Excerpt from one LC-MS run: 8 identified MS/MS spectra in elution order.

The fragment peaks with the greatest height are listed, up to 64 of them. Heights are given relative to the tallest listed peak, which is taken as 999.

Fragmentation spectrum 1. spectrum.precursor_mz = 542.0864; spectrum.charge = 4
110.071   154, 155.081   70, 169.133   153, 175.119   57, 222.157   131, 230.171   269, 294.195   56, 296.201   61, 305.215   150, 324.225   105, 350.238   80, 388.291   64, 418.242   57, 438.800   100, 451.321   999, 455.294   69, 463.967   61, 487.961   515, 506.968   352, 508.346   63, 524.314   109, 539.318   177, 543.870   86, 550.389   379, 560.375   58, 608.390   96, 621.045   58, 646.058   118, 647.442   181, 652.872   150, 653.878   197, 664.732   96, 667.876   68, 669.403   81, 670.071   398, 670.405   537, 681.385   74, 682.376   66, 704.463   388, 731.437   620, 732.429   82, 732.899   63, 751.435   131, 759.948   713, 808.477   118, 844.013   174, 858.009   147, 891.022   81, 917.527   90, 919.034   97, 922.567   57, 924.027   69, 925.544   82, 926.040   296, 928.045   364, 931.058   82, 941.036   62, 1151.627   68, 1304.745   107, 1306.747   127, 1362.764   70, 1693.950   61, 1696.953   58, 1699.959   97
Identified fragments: 451.321 -> y1; 550.389 -> y2; 647.442 -> y3; 324.225 -> y3^2+; 704.463 -> y4; 731.437 -> b7^2+; 487.961 -> b7^3+; 759.948 -> b8^2+; 506.968 -> b8^3+; 808.477 -> b9^2+; 539.318 -> b9^3+; 858.009 -> b10^2+; 438.800 -> b2-NH3^2+; 543.870 -> b4-NH3^2+; 608.390 -> b5-NH3^2+; 751.435 -> b8-NH3^2+; 155.081 -> internal-GP; 305.215 -> tag ion
Peptide matches:
- [TMTpro]-K[TMTpro]RPLENDGPVK[TMTpro] (90%)
Molecular formula: C78[13C]21H168N20[15N]6O26
Calculated mass: 2164.3150 Da
Error: +0.7 ppm

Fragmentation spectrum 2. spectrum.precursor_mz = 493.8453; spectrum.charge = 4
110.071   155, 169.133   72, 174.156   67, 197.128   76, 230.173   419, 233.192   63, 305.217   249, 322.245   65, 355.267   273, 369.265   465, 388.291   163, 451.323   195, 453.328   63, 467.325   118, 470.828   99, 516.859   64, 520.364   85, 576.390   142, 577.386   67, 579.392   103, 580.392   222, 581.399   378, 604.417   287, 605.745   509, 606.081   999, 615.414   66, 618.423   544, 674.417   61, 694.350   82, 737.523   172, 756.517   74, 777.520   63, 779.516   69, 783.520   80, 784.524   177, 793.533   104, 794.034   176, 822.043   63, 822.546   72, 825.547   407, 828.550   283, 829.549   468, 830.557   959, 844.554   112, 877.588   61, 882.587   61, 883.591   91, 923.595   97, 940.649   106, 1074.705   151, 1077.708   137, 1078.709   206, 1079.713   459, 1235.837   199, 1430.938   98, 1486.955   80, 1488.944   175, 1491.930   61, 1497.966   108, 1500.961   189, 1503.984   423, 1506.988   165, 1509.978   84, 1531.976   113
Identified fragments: 451.323 -> y1; 940.649 -> y3; 470.828 -> y3^2+; 520.364 -> y4^2+; 1235.837 -> y6; 618.423 -> y6^2+; 737.523 -> b1; 369.265 -> b1^2+; 467.325 -> b3^2+; 516.859 -> b4^2+; 305.217 -> tag ion
Peptide matches:
- [TMTpro]-K[TMTpro]PVVGK[TMTpro]K[TMTpro] (90%)
Molecular formula: C67[13C]28H166N14[15N]8O20
Calculated mass: 1971.3351 Da
Error: +8.6 ppm

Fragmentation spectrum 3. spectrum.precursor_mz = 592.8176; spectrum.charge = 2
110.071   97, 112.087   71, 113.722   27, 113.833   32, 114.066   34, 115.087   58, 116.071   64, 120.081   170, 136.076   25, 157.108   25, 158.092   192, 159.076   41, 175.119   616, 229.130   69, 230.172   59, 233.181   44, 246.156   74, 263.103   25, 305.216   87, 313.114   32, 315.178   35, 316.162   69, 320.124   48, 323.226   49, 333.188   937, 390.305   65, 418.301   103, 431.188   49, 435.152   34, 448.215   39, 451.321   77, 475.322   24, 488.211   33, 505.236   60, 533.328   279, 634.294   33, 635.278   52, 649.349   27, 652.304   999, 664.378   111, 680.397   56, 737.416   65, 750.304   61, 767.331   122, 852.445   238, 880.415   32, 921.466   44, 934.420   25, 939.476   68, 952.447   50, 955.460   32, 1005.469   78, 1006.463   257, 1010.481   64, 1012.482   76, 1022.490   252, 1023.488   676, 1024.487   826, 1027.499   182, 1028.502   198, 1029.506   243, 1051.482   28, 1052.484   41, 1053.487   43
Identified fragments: 175.119 -> y1; 246.156 -> y2; 333.188 -> y3; 448.215 -> y4; 505.236 -> y5; 652.304 -> y6; 767.331 -> y7; 418.301 -> b1; 533.328 -> b2; 680.397 -> b3; 737.416 -> b4; 852.445 -> b5; 939.476 -> b6; 157.108 -> y1-H2O; 158.092 -> y1-NH3; 229.130 -> y2-NH3; 315.178 -> y3-H2O; 316.162 -> y3-NH3; 431.188 -> y4-NH3; 488.211 -> y5-NH3; 634.294 -> y6-H2O; 635.278 -> y6-NH3; 750.304 -> y7-NH3; 921.466 -> b6-H2O; 390.305 -> a1; 159.076 -> internal-SA; 263.103 -> internal-DF; 320.124 -> internal-DFG; 435.152 -> internal-DFGD; 112.087 -> R-NH3 immonium; 120.081 -> F immonium; 305.216 -> tag ion
Peptide matches:
- [TMTpro]-IDFGDSAR (99%)
Molecular formula: C45[13C]7H82N12[15N]2O17
Calculated mass: 1183.6158 Da
Error: +4.1 ppm

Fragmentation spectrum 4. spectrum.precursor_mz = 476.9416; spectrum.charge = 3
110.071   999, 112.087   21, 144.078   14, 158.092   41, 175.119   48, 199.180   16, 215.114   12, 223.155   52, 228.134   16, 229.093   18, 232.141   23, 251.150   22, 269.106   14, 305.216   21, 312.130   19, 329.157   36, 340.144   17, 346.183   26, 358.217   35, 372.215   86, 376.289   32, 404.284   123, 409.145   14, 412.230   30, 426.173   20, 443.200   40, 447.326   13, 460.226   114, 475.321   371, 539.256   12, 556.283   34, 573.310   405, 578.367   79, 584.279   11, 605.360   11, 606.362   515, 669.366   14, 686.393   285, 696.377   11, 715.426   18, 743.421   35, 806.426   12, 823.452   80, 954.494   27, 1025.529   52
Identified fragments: 175.119 -> y1; 232.141 -> y2; 346.183 -> y3; 460.226 -> y4; 573.310 -> y5; 686.393 -> y6; 823.452 -> y7; 412.230 -> y7^2+; 954.494 -> y8; 1025.529 -> y9; 404.284 -> b1; 475.321 -> b2; 606.362 -> b3; 743.421 -> b4; 372.215 -> b4^2+; 158.092 -> y1-NH3; 215.114 -> y2-NH3; 329.157 -> y3-NH3; 443.200 -> y4-NH3; 556.283 -> y5-NH3; 669.366 -> y6-NH3; 806.426 -> y7-NH3; 376.289 -> a1; 447.326 -> a2; 578.367 -> a3; 715.426 -> a4; 223.155 -> internal-HI-CO; 228.134 -> internal-LN; 229.093 -> internal-NN; 251.150 -> internal-HI; 269.106 -> internal-MH; 340.144 -> internal-AMH; 110.071 -> H immonium; 112.087 -> R-NH3 immonium; 305.216 -> tag ion
Peptide matches:
- [TMTpro]-VAMHILNNGR (99%)
Molecular formula: C55[13C]7H106N18[15N]2O16S
Calculated mass: 1427.7992 Da
Error: +2.6 ppm

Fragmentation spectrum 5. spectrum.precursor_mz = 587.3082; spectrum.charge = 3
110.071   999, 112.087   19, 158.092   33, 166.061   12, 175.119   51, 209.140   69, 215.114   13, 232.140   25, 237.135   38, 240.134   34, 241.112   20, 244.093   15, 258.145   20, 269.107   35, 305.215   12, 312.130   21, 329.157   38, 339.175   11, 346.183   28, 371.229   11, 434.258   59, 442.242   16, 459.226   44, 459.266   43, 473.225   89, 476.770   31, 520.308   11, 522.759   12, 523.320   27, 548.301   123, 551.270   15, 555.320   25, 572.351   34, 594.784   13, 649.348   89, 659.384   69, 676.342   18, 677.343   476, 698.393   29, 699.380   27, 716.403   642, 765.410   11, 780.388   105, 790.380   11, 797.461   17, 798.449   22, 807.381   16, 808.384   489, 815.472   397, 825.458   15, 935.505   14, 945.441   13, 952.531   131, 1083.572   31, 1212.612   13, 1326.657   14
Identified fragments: 175.119 -> y1; 232.140 -> y2; 346.183 -> y3; 459.266 -> y4; 572.351 -> y5; 659.384 -> y6; 716.403 -> y7; 815.472 -> y8; 952.531 -> y9; 476.770 -> y9^2+; 1083.572 -> y10; 1212.612 -> y11; 1326.657 -> y12; 434.258 -> b1; 548.301 -> b2; 677.343 -> b3; 808.384 -> b4; 945.441 -> b5; 473.225 -> b5^2+; 522.759 -> b6^2+; 551.270 -> b7^2+; 594.784 -> b8^2+; 158.092 -> y1-NH3; 215.114 -> y2-NH3; 329.157 -> y3-NH3; 442.242 -> y4-NH3; 555.320 -> y5-NH3; 698.393 -> y7-H2O; 699.380 -> y7-NH3; 797.461 -> y8-H2O; 798.449 -> y8-NH3; 935.505 -> y9-NH3; 790.380 -> b4-H2O; 520.308 -> a2; 649.348 -> a3; 780.388 -> a4; 209.140 -> internal-HV-CO; 237.135 -> internal-HV; 240.134 -> internal-GSL-H2O; 241.112 -> internal-MH-CO; 244.093 -> internal-NE; 258.145 -> internal-GSL; 269.107 -> internal-MH; 371.229 -> internal-GSLL; 110.071 -> H immonium; 112.087 -> R-NH3 immonium; 305.215 -> tag ion
Peptide matches:
- [TMTpro]-ENEMHVGSLLNGR (99%)
Molecular formula: C67[13C]7H123N21[15N]2O24S
Calculated mass: 1758.9008 Da
Error: +1.1 ppm

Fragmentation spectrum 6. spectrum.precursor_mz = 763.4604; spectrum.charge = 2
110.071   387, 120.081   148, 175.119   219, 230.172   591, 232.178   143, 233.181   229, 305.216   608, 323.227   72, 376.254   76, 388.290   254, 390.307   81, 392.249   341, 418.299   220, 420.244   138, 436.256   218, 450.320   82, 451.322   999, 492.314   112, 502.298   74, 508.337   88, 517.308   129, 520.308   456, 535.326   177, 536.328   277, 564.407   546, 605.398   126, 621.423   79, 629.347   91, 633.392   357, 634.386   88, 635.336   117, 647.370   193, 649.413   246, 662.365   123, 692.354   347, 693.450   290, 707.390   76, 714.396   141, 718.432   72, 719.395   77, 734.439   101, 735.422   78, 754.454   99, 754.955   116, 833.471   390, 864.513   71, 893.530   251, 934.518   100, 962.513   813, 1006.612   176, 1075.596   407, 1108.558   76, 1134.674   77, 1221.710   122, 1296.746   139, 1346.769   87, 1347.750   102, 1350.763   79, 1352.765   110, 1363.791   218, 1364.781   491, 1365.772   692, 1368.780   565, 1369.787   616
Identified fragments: 451.322 -> y1; 564.407 -> y2; 693.450 -> y3; 893.530 -> y5; 1006.612 -> y6; 1134.674 -> y7; 392.249 -> b1; 520.308 -> b2; 633.392 -> b3; 833.471 -> b5; 962.513 -> b6; 1075.596 -> b7; 502.298 -> b2-H2O; 492.314 -> a2; 605.398 -> a3; 934.518 -> a6; 754.454 -> precursor-H2O^2+; 305.216 -> tag ion; 754.955 -> precursor-H2O^2+ M+1
Peptide matches:
- [TMTpro]-SQLEAEIK[TMTpro] (98%)
Molecular formula: C55[13C]14H118N12[15N]4O21
Calculated mass: 1524.9009 Da
Error: +3.5 ppm

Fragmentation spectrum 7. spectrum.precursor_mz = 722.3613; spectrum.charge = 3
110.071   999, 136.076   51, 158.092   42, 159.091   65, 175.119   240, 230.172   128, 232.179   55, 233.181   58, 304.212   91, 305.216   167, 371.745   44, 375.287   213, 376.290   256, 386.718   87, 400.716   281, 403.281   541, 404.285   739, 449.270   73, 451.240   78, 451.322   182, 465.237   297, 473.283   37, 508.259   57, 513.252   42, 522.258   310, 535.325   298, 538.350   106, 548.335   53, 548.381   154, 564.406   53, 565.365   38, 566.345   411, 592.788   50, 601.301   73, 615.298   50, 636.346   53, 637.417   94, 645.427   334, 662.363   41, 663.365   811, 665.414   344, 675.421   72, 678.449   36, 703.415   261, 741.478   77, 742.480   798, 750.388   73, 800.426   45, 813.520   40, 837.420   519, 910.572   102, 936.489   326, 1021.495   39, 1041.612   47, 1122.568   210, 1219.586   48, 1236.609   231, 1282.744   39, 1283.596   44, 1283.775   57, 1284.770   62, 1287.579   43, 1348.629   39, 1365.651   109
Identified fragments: 175.119 -> y1; 473.283 -> y4; 636.346 -> y5; 750.388 -> y6; 837.420 -> y7; 936.489 -> y8; 1122.568 -> y9; 1236.609 -> y10; 1365.651 -> y11; 449.270 -> b2; 548.335 -> b3; 663.365 -> b4; 800.426 -> b5; 400.716 -> b5^2+; 465.237 -> b6^2+; 522.258 -> b7^2+; 615.298 -> b8^2+; 158.092 -> y1-NH3; 1219.586 -> y10-NH3; 1348.629 -> y11-NH3; 513.252 -> b7-H2O^2+; 110.071 -> H immonium; 136.076 -> Y immonium; 159.091 -> W immonium; 305.216 -> tag ion
Peptide matches:
- [TMTpro]-GSVDHENWVSNYNALR (99%)
Molecular formula: C88[13C]7H142N26[15N]2O30
Calculated mass: 2164.0622 Da
Error: -0.1 ppm

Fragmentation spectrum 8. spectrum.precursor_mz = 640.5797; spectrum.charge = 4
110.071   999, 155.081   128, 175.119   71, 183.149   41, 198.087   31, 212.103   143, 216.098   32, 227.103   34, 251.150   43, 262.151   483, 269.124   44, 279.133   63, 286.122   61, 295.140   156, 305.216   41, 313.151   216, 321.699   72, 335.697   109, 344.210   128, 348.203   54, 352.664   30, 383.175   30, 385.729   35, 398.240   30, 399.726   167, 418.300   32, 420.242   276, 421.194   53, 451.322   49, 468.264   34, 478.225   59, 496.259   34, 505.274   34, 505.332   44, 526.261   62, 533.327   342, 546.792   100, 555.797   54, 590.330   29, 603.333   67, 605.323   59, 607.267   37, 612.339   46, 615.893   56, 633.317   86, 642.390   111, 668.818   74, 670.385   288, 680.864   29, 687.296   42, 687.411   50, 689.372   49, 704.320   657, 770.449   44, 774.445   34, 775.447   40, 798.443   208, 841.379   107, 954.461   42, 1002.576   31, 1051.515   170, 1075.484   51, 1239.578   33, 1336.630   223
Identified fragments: 175.119 -> y1; 262.151 -> y2; 478.225 -> y4; 607.267 -> y5; 704.320 -> y6; 352.664 -> y6^2+; 841.379 -> y7; 421.194 -> y7^2+; 954.461 -> y8; 1051.515 -> y9; 526.261 -> y9^2+; 1239.578 -> y11; 1336.630 -> y12; 668.818 -> y12^2+; 420.242 -> b1; 533.327 -> b2; 670.385 -> b3; 335.697 -> b3^2+; 798.443 -> b4; 399.726 -> b4^2+; 505.274 -> b6^2+; 555.797 -> b7^2+; 612.339 -> b8^2+; 689.372 -> b10^2+; 687.296 -> y6-NH3; 546.792 -> b7-H2O^2+; 603.333 -> b8-H2O^2+; 680.864 -> b10-NH3^2+; 505.332 -> a2; 642.390 -> a3; 770.449 -> a4; 155.081 -> internal-PG; 198.087 -> internal-NT-H2O; 212.103 -> internal-PN; 216.098 -> internal-NT; 227.103 -> internal-PE; 251.150 -> internal-LH; 286.122 -> internal-PGM; 295.140 -> internal-PNT-H2O; 313.151 -> internal-PNT; 348.203 -> internal-PLH; 383.175 -> internal-PGMP; 496.259 -> internal-PGMPL; 633.317 -> internal-PGMPLH; 110.071 -> H immonium; 305.216 -> tag ion
Peptide matches:
- [TMTpro]-DLHQPNTIPGMPLHPETDSR (99%)
Molecular formula: C104[13C]7H176N30[15N]2O35S
Calculated mass: 2558.2872 Da
Error: +1.0 ppm

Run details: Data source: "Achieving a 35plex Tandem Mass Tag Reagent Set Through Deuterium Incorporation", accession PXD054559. The sample comes from Homo sapiens. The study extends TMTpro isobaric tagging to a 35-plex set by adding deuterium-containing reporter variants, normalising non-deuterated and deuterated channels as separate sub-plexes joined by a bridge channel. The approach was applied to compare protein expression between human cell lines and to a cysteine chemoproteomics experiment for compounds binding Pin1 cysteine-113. Sample details: material: cells. Protein cleavage by trypsin. Fragmentation: HCD.